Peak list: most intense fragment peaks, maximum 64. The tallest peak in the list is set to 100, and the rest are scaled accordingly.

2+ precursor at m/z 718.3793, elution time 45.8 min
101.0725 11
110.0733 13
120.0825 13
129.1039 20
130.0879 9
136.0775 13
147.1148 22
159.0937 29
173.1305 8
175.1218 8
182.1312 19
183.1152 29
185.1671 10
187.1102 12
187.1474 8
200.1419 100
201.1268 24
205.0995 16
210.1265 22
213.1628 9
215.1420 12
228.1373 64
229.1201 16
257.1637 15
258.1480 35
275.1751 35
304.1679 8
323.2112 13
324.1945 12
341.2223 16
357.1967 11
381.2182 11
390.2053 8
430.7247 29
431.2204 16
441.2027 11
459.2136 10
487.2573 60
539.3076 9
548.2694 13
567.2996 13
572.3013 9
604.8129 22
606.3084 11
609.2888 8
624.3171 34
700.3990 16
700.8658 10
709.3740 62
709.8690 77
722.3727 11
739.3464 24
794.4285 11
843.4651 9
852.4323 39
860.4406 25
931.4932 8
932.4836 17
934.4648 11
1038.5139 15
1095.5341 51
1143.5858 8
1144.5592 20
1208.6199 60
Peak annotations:
y1 147.1148
y2 275.1751
y3 390.2053
y4 487.2573
y5 624.3171
y6 739.3464
y7 852.4323
y8 1038.5139
y9 1095.5341
y9++ 548.2694
y10 1208.6199
y10++ 604.8129
b2 228.1373
b3 341.2223
y1-H2O 129.1039
y1-NH3 130.0879
y2-H2O 257.1637
y2-NH3 258.1480
y5-H2O 606.3084
b2-H2O 210.1265
b3-H2O 323.2112
b3-NH3 324.1945
b4-NH3 381.2182
b5-NH3 567.2996
b7-H2O 794.4285
b8-H2O 931.4932
b10-NH3 1144.5592
a1 101.0725
a2 200.1419
parent-H2O++ 709.3740
parent-NH3++ 709.8690
internal VL-CO 185.1671
internal LD-CO 201.1268
internal VL 213.1628
internal LD 229.1201
internal LGW 357.1967
immonium H 110.0733
immonium W 159.0937
Candidate: QVLGWLDHPDQK
Posterior probability: 0.99
PTMs: none | Molecular formula: C65H98N18O19 | Calculated monoisotopic mass: 1434.7256 Da | Explained intensity: 75% | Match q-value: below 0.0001 | Measured neutral mass: 1434.744 Da | Order taken from the database: Q1-V2

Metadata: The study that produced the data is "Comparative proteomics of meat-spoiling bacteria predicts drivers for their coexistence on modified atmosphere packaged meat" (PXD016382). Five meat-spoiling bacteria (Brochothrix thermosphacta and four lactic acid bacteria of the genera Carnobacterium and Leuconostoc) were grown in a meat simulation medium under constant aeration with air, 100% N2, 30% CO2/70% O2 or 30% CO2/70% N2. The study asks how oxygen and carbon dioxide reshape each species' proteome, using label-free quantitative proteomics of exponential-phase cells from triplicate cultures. Experimental condition: material: bacterial cells; medium: meat simulation medium; time: exponential growth phase. The protease used was trypsin. Spectra were recorded on Q Exactive HF-X using HCD fragmentation.